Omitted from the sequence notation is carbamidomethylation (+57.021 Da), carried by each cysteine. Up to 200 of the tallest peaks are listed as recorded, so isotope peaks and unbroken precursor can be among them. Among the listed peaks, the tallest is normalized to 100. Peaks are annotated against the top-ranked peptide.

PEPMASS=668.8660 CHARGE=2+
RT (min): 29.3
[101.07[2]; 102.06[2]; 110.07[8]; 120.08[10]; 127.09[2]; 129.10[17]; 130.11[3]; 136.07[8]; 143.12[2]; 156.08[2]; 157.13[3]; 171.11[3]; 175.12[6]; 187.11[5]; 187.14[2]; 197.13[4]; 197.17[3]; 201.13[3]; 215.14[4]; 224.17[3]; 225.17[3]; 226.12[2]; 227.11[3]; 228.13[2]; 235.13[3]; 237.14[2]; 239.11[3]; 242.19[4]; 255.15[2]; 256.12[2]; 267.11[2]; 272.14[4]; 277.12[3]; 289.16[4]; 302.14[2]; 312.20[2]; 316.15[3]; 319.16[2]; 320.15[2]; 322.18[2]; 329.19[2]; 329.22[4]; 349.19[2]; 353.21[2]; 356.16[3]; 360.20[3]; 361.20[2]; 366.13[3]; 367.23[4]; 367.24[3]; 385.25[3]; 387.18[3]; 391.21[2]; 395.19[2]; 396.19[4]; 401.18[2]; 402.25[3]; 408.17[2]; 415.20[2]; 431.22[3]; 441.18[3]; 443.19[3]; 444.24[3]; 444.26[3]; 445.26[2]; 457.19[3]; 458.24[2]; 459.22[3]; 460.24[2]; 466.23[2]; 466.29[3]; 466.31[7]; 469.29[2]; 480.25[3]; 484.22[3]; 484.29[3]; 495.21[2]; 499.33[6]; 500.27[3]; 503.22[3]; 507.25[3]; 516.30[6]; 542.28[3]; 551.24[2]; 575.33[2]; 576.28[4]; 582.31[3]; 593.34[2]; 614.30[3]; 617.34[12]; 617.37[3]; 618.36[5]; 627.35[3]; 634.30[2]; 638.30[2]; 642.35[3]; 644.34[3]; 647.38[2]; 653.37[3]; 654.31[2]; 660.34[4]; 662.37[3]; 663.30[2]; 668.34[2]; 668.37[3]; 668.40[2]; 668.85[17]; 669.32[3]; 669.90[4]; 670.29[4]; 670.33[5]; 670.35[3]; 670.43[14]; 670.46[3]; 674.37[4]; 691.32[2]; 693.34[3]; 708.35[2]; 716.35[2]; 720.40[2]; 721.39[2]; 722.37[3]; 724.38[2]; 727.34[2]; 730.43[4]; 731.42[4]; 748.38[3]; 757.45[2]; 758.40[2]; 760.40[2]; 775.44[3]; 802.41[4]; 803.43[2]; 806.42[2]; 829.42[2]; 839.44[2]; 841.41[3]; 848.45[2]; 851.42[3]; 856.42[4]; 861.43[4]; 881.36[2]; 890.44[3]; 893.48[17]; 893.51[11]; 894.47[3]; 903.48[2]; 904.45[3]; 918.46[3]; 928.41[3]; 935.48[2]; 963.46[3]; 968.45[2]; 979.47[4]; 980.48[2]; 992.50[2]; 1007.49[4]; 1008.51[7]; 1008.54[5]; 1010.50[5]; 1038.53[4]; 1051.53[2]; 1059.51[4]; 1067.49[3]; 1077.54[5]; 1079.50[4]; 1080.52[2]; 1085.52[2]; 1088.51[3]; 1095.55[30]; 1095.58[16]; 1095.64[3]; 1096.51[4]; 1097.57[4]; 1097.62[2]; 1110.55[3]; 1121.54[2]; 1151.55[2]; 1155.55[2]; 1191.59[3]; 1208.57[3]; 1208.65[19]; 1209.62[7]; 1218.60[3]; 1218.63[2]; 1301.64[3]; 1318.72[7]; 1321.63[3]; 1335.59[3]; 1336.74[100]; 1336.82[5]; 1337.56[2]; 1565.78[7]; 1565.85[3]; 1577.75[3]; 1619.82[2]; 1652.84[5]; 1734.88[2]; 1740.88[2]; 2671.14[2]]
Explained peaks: 136.07 immonium Y, 175.12 y1, 224.17 b2-18, 242.19 b2, 272.14 y2-17, 289.16 y2, 312.20 b3-17, 316.15 int. LSD, 329.19 int. ITN, 329.22 b3, 366.13 int. SDY, 402.25 y3, 444.24 b4, 516.30 y4, 617.34 y5, 660.34 precursor-17(2+), 720.40 b6, 730.43 y6, 803.43 b7-18, 893.48 y7, 918.46 b8-17, 935.48 b8, 1008.51 y8, 1077.54 y9-18, 1095.55 y9, 1191.59 y10-17, 1208.65 y10, 1336.74 precursor
Plausible peptides: {"KLSDYITNLNR": "99%"}
Calculated mass: 1335.7147 Da
Mass error: +2.1 ppm
Explained intensity: 32%
Observed mass: 1335.717 Da
Order not fixed by the main ion series: none

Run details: The sample under study is from Schistosoma haematobium. Cleavage enzyme: trypsin. The spectra were recorded on TripleTOF 5600.